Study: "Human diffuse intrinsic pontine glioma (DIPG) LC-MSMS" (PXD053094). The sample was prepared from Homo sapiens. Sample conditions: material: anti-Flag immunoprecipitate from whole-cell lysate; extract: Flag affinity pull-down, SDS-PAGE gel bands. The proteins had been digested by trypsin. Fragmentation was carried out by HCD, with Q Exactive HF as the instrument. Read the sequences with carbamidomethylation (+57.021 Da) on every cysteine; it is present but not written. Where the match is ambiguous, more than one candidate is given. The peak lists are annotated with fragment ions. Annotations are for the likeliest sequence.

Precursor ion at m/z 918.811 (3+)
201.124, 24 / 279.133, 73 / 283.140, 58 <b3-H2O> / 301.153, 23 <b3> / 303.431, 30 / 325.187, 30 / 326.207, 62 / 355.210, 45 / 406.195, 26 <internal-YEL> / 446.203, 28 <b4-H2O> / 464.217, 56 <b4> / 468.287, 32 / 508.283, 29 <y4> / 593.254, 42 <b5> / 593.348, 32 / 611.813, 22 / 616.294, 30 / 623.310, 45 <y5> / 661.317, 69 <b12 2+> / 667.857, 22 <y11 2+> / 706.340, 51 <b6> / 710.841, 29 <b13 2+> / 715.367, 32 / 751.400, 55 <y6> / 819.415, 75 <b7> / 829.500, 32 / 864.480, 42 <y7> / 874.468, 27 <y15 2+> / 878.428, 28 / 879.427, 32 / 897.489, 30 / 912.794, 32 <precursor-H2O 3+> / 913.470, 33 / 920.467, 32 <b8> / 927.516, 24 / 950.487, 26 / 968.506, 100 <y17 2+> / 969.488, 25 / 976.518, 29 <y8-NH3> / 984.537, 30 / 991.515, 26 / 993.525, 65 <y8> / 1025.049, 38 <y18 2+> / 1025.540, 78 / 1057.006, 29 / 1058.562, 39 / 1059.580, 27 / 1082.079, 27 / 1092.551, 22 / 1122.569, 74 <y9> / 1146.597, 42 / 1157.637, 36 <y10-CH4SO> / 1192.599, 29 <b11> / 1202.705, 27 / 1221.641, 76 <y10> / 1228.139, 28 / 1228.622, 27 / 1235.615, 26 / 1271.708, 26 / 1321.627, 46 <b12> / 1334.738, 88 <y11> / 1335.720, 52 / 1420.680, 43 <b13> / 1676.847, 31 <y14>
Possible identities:
1. DGKYELLTSANEVIVEEIKDLM(+15.99)TK (confident, 99%)
Modifications: oxidation on M22
Molecular formula: C120H200N28O43S
Share of listed intensity explained: 55%
Bond coverage: 18 of 23
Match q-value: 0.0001